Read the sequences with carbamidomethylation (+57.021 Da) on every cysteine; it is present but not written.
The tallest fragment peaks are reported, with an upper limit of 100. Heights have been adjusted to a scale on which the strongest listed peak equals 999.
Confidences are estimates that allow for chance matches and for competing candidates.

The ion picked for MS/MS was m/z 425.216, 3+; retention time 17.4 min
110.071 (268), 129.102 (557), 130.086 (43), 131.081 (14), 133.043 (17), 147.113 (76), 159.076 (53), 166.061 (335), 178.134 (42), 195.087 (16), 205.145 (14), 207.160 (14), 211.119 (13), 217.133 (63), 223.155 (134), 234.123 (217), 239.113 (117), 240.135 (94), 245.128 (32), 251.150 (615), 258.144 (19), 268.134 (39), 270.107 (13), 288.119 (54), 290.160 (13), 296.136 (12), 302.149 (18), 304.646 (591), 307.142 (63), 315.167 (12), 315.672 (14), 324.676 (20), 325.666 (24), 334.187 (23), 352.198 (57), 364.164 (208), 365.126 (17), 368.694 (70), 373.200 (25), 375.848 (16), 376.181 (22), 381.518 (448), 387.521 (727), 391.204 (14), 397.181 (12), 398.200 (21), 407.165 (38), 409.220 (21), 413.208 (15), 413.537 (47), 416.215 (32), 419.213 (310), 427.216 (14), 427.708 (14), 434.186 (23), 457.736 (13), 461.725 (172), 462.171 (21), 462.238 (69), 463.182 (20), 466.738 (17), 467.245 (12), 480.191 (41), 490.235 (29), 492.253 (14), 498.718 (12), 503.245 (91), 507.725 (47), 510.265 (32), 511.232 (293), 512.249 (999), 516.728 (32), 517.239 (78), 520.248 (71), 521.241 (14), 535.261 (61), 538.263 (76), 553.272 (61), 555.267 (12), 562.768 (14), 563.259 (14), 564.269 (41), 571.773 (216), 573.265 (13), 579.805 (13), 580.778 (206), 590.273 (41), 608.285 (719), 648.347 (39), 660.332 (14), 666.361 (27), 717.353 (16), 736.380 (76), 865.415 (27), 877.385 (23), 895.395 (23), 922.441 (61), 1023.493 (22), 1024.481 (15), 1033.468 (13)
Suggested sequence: IHTGEKPFGCK (99%)
PTMs: only the fixed ones
Formula: C56H88N16O16S
Intensity explained: 78%
Bond coverage: 10 of 10
Stretches of unproven order: none
Peak identities:
147.113: y1
307.142: y2
364.164: y3
511.232: y4
608.285: y5
304.646: y5++
736.380: y6
368.694: y6++
865.415: y7
922.441: y8
461.725: y8++
1023.493: y9
512.249: y9++
580.778: y10++
387.521: y10+++
251.150: b2
352.198: b3
409.220: b4
538.263: b5
666.361: b6
564.269: b10++
129.102: y1-H2O
130.086: y1-NH3
296.136: y5-NH3++
503.245: y9-H2O++
571.773: y10-H2O++
334.187: b3-H2O
391.204: b4-H2O
520.248: b5-H2O
648.347: b6-H2O
324.676: b6-H2O++
373.200: b7-H2O++
555.267: b10-H2O++
223.155: a2
510.265: a5
419.213: prec-H2O+++
131.081: internal TG-CO
159.076: internal TG
211.119: internal HT-CO
217.133: internal PF-CO
239.113: internal HT
240.135: internal EK-H2O
245.128: internal PF
258.144: internal EK
270.107: internal TGE-H2O
288.119: internal TGE
302.149: internal PFG
315.167: internal GEK
365.126: internal FGC
416.215: internal TGEK
110.071: Imm-H
133.043: Imm-C(cam)

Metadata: Conditions of this sample: run type: standard. Method used for fragmentation: HCD. The sample consists of synthetic peptides.